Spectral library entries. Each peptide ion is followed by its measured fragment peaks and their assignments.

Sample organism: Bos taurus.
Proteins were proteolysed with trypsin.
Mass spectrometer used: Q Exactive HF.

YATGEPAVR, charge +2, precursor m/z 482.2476
	136.076 / 1.00 immonium Y
	207.113 / 0.74 a2
	442.276 / 0.67 y4
	729.385 / 0.49 y7
	235.107 / 0.39 b2
	628.341 / 0.27 y6
	86.097 / 0.26
	72.081 / 0.22 immonium V
	175.118 / 0.19 y1
	129.102 / 0.16
	70.066 / 0.16 immonium P
	391.710 / 0.15 y8-18^2
	84.081 / 0.12
	212.964 / 0.11
	800.420 / 0.11 y8
	74.061 / 0.11 immonium T
	147.112 / 0.10
	221.641 / 0.09 y4^2
	159.077 / 0.09 int. TG
	173.092 / 0.08 int. AT
	84.045 / 0.08 immonium E-18
	102.055 / 0.07 immonium E
	171.149 / 0.07
	356.193 / 0.07 y7-18^2
	110.071 / 0.07
	341.144 / 0.05
	504.209 / 0.05 b5-18
	439.221 / 0.05
	336.154 / 0.05 b3
	270.109 / 0.05 int. TGE-18
	451.722 / 0.05
	747.337 / 0.05
	941.022 / 0.04
	191.243 / 0.04
	571.317 / 0.04 y5
	312.676 / 0.04
	367.059 / 0.04
	226.119 / 0.04
	145.097 / 0.04 int. AT-28
	288.117 / 0.04 int. TGE
	425.246 / 0.04 y4-17
	450.231 / 0.04
	200.102 / 0.04
	130.086 / 0.04
	712.728 / 0.03
	82.309 / 0.03
	115.105 / 0.03
	78.484 / 0.03
	81.261 / 0.03
	136.086 / 0.02
Assignment confidence: 0.99

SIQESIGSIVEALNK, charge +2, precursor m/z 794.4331
	930.523 / 1.00 y9
	173.128 / 0.84 a2
	258.109 / 0.49 int. QE
	201.123 / 0.37 b2
	329.182 / 0.33 b3
	445.277 / 0.32 y4
	1130.641 / 0.30 y11
	673.388 / 0.29 y6
	261.155 / 0.29 y2
	685.368 / 0.26 y13-18^2
	574.322 / 0.25 y5
	1043.613 / 0.25 y10
	120.081 / 0.23
	327.130 / 0.22 int. QES-18
	129.102 / 0.21 y1-18
	1259.683 / 0.19 y12
	873.506 / 0.19 y8
	374.240 / 0.18 y3
	147.113 / 0.18 y1
	458.223 / 0.17 b4
	527.247 / 0.17 b5-18
	345.140 / 0.16 int. QES
	230.113 / 0.13 int. QE-28
	226.118 / 0.12
	786.473 / 0.12 y7
	241.083 / 0.11
	440.215 / 0.10 b4-18
	199.181 / 0.10
	136.076 / 0.09
	395.192 / 0.09
	175.119 / 0.09
	130.087 / 0.09 y1-17
	258.145 / 0.09 int. SIG
	557.294 / 0.09 y5-17
	932.516 / 0.08
	640.332 / 0.08 b6-18
	143.118 / 0.08
	381.177 / 0.08
	212.975 / 0.08
	240.098 / 0.08 int. QE-18
	110.072 / 0.08
	670.376 / 0.07
	509.238 / 0.07
	300.156 / 0.07 int. VEA
	545.256 / 0.07 b5
	482.270 / 0.07
	242.150 / 0.07 int. IQ
	1370.722 / 0.07 y13-17
	309.119 / 0.06
	270.145 / 0.06
	1387.741 / 0.06 y13
	212.103 / 0.06
	328.116 / 0.06
	183.114 / 0.06 b2-18
	244.130 / 0.05 y2-17
	228.135 / 0.05 int. LN
	539.281 / 0.05
	441.208 / 0.05
	229.118 / 0.05 int. VE
	413.199 / 0.05
	399.187 / 0.05
	556.312 / 0.05 y5-18
	912.504 / 0.05
	412.219 / 0.05
Assignment confidence: 0.99